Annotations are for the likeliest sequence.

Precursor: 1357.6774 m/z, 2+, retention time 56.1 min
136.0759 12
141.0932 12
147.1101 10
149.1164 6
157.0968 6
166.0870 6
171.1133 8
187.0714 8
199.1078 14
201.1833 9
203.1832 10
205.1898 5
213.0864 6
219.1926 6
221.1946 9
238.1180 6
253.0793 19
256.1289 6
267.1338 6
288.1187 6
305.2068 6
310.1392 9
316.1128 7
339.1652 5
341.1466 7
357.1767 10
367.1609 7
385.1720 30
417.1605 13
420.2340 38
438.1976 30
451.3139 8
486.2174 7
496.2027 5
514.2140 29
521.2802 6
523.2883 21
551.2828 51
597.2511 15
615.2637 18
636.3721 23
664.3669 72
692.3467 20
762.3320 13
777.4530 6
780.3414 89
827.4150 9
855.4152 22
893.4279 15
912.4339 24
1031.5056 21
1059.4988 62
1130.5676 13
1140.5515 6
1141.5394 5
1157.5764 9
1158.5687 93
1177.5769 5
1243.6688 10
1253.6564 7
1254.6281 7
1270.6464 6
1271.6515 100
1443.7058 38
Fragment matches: y1 +F (166.0870), y2 +T (267.1338), y7 (780.3414), y8 +I (893.4279), y13 (1443.7058), b1 +[iTRAQ8plex]-D (420.2340), b2 +T (521.2802), b4 +GN (692.3467), b5 +Y (855.4152), b6 +G (912.4339), b7 +F (1059.4988), b8 +V (1158.5687), b9 +L (1271.6515), y7-18 (762.3320), b8-18 (1140.5515), b8-17 (1141.5394), b9-18 (1253.6564), b9-17 (1254.6281), a5 (827.4150), a7 (1031.5056), a8 (1130.5676), int(PT-28) (171.1133), int(GE) (187.0714), int(PT) (199.1078), int(PD) (213.0864), int(PTG-18) (238.1180), int(PTG) (256.1289), int(TGE) (288.1187), int(PPD) (310.1392), int(GEE) (316.1128), int(PDQ) (341.1466), int(DQI) (357.1767), int(PTGE) (385.1720), int(TGEE) (417.1605), int(PPDQ) (438.1976), int(PTGEE) (514.2140), int(PPDQI) (551.2828), int(PTGEET) (615.2637), int(PPDQII) (664.3669), immonium Y (136.0759)
Sequences that fit:
  [iTRAQ8plex]-DTGNYGFVLPPDQIIPTGEETF (very high, 99%)
Modifications: an iTRAQ 8-plex tag on the N-terminus
Calculated monoisotopic mass: 2713.3430 Da
Matched intensity: 81%
Bonds covered: 12 of 21
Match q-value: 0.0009
Observed mass: 2713.340 Da
Order taken from the database: G3-N4, P10-I14, P16-E20

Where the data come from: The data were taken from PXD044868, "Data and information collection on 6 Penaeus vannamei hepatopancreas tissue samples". The sample derives from Penaeus vannamei. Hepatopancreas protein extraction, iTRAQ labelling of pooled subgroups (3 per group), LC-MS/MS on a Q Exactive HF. Recorded for this sample: material: hepatopancreas; treatment: white spot syndrome virus infection; time: 12 h post infection. Proteins were cut into peptides with trypsin. Data were collected on Q Exactive HF.